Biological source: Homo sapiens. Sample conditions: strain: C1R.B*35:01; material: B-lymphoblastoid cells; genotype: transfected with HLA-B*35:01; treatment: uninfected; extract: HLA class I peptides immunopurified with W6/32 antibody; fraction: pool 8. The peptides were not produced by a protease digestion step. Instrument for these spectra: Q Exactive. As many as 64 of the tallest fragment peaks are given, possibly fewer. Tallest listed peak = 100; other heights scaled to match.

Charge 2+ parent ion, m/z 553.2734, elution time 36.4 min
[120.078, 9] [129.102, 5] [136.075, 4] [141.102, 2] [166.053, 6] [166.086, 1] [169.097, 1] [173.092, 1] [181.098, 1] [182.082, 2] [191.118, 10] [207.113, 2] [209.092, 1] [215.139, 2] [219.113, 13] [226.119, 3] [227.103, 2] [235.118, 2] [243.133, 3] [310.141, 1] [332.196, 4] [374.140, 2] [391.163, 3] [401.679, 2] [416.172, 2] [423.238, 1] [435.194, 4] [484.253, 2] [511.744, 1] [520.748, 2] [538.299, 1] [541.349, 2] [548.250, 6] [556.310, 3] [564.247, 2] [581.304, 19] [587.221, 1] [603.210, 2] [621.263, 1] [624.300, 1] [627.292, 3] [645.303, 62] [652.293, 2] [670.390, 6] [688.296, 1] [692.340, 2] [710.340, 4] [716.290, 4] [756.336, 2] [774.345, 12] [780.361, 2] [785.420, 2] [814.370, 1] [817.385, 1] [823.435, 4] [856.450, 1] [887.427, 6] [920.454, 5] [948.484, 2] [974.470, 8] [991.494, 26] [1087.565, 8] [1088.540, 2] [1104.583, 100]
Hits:
- AFIEPPERM(+15.99) 99%
Molecular formula: C49H76N12O15S | Calculated mass: 1104.5274 Da | Precursor mass error: +4.4 ppm | Backbone bonds with an ion: 5 of 8 | Protein match: ER membrane protein complex subunit 4 (EMC4, Q5J8M3) | Protein's organism: Homo sapiens | Residues whose order the peaks leave open: A1-F2, P6-R8
What each peak is: {"166.053": "y1", "548.250": "y4", "645.303": "y5", "774.345": "y6", "887.427": "y7", "219.113": "b2", "332.196": "b3", "484.253": "y4-CH4SO", "581.304": "y5-CH4SO", "627.292": "y5-H2O", "756.336": "y6-H2O", "823.435": "y7-CH4SO", "191.118": "a2", "120.078": "immonium F"}